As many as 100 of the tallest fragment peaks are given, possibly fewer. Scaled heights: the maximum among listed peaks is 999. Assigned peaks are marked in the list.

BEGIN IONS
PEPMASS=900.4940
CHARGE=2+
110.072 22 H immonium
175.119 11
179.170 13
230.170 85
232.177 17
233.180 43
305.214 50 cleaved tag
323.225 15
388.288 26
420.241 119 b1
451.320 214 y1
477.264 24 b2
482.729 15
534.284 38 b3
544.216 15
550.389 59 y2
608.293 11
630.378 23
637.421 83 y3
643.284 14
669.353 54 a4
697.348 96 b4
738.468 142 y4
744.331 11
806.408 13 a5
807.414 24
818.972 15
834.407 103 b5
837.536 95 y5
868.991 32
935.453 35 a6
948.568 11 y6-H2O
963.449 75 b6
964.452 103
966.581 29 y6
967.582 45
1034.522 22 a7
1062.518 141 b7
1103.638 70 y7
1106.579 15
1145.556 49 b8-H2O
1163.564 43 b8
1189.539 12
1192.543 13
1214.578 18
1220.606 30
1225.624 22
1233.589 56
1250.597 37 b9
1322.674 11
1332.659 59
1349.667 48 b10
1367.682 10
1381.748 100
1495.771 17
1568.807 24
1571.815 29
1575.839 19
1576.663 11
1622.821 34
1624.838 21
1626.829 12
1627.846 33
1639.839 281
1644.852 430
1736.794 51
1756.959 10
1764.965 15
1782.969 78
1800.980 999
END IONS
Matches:
1. [+304.2071]-DGGYHEVTSVK[+304.2071] (0.99)
Modified residues: a TMTpro tag on the N-terminus and a TMTpro tag on K11; Formula: C67[13C]14H128N16[15N]4O25; Precursor error: +1.3 ppm; Matched intensity: 36%; Backbone bonds with an ion: 10 of 10; Protein: Xin actin-binding repeat-containing protein 1-like (LOC103065898, A0A9F5MTW9); Location: 871-881

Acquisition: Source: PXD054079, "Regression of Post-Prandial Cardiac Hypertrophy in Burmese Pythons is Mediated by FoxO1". Derived from Python bivittatus. Conditions of this sample: material: heart ventricle tissue; mixed: pooled feeding timepoints (TMT multiplex). Proteolysis: trypsin. MS/MS acquired on Q Exactive HF-X. The software merged each recognised isotope cluster into one peak at charge 1.